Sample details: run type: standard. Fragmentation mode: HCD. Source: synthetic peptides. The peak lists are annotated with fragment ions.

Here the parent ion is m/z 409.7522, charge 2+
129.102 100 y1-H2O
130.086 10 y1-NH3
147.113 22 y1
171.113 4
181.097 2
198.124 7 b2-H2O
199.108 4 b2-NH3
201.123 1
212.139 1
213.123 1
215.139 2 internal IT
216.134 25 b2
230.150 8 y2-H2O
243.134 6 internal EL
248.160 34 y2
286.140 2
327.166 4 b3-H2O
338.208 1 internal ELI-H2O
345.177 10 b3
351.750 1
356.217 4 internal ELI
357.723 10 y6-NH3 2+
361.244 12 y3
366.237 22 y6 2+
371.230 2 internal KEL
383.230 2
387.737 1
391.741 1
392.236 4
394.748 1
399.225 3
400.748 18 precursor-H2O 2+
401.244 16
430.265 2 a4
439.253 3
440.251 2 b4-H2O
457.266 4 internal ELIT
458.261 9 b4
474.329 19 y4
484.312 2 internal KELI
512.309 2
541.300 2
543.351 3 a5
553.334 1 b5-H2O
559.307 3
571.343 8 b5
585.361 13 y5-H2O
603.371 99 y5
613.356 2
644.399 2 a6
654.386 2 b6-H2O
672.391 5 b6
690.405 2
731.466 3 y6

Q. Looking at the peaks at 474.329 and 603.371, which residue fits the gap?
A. gap=129.042; residue=glutamate (E); residue mass=129.043

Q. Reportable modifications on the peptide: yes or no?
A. No, there is none to report.

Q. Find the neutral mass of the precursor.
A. 817.490 Da = 2 × (m/z − 1.00728).

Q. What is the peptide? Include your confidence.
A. SKELITK (prob. 99%)

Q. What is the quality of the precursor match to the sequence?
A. Referenced to the computed m/z of 409.7527, the error is -1.3 ppm.

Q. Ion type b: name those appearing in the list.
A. b2, b3, b4, b5 and b6.